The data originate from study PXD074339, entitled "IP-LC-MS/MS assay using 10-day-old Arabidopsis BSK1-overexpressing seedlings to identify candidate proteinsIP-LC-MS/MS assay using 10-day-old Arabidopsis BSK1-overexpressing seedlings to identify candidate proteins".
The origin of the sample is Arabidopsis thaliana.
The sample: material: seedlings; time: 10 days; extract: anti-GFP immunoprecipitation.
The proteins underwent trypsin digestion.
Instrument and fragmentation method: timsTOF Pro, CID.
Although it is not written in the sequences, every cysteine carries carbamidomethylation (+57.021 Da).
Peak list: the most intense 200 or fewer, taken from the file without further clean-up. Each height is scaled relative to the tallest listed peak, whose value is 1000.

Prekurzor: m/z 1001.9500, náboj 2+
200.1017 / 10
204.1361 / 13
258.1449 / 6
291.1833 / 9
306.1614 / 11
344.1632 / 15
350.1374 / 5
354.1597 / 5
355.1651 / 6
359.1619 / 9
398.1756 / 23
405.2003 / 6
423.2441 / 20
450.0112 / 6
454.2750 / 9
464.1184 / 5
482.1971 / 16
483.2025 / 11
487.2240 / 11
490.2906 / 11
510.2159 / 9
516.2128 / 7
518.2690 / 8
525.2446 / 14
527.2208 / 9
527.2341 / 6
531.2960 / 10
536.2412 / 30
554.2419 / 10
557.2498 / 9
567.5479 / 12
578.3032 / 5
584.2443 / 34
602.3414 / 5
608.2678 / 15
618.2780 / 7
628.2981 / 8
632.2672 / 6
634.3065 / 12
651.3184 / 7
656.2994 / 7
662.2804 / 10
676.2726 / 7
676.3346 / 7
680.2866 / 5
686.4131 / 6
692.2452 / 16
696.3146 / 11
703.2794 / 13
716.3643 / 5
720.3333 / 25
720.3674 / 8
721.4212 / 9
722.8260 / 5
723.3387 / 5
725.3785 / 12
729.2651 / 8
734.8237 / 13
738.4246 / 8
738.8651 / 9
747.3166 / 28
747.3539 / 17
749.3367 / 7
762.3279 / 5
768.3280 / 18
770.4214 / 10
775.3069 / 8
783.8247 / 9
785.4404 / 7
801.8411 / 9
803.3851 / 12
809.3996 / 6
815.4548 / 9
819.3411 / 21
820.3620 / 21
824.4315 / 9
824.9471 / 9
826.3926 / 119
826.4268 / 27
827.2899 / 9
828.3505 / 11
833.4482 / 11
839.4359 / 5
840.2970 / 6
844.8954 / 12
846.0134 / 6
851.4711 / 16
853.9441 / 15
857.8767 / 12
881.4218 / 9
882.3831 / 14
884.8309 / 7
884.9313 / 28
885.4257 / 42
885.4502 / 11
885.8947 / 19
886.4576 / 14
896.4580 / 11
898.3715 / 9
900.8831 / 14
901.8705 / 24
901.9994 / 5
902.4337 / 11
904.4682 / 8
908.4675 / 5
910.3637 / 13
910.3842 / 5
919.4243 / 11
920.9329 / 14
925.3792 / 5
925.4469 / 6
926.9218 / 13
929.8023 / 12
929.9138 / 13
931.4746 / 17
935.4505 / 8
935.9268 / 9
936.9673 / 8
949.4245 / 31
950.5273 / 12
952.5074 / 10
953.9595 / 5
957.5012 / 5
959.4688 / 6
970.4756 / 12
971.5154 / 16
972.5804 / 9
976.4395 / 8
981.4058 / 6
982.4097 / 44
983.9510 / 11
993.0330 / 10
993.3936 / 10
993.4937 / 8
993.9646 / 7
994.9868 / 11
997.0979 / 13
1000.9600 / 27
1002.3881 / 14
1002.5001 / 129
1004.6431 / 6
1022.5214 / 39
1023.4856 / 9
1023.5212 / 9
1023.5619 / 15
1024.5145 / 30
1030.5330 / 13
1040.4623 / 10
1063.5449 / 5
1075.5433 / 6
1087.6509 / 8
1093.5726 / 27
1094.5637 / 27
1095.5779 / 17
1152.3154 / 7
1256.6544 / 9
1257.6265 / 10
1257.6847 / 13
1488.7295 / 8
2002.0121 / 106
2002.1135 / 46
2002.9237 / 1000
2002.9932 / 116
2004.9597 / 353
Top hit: YAYEGYYAPVPWHDGSK, probability 90%
Formula: C96H123N21O27
Monoisotopic mass: 2001.8897 Da
Error: -2.1 ppm
Explained intensity: 36%
Order not fixed by the main ion series: Y1-Y3, P9-V10, P11-K17
Peak identities: 826.3926 = y7, 1022.5214 = y9, 1093.5726 = y10, 738.8651 = y13++, 803.3851 = y14++, 398.1756 = b3, 527.2208 = b4, 584.2443 = b5, 747.3166 = b6, 910.3637 = b7, 981.4058 = b8, 525.2446 = y5-H2O, 1075.5433 = y10-H2O, 882.3831 = a7, 2002.9237 = parent, 1023.5212 = y9 isotope